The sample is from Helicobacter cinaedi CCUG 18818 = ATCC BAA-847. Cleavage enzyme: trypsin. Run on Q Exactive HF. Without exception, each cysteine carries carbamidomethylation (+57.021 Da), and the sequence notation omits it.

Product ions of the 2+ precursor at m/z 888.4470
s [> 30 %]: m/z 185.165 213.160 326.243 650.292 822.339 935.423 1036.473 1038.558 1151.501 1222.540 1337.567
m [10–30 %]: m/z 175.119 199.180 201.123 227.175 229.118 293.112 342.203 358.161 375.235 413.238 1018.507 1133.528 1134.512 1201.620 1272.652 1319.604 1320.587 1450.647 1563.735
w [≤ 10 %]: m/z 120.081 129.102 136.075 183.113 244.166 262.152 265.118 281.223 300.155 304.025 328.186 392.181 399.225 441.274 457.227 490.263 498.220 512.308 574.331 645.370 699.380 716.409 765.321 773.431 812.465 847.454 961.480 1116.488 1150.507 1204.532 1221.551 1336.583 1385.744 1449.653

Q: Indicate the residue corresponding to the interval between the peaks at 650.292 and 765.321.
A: With a residue mass of 115.027, aspartate (D) matches the gap of 115.029.

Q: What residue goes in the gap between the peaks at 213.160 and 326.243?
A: The interval measures 113.083 and matches leucine or isoleucine (L/I), residue mass 113.084.

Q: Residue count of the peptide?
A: 16 residues long.

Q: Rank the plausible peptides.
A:
1. IVLLDAN[Deamidated]TLGDCDLSR: secure, 99%

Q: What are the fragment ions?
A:
175.119,y1
183.113,int LS-H2O
185.165,a2
199.180,int LL-CO
201.123,int LS
213.160,b2
227.175,int LL
229.118,int LD
262.152,y2
300.155,int LDA
326.243,b3
342.203,int LLD
375.235,y3
413.238,int LLDA
441.274,int VLLD
490.263,y4
650.292,y5
765.321,y6
822.339,y7
935.423,y8
1036.473,y9
1151.501,y10
1204.532,y11-H2O
1222.540,y11
1337.567,y12
1450.647,y13
1563.735,y14

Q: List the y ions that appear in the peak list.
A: y1, y2, y3, y4, y5, y6, y7, y8, y9, y10, y11, y12, y13 and y14.

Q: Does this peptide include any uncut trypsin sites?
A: Missed cleavages: none.

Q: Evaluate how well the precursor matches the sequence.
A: m/z (calc) = 888.4458; error = +1.3 ppm.

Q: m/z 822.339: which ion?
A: m/z: 822.339 | Ion: y7 | Description: the last 7 residues (GDCDLSR), charge 1+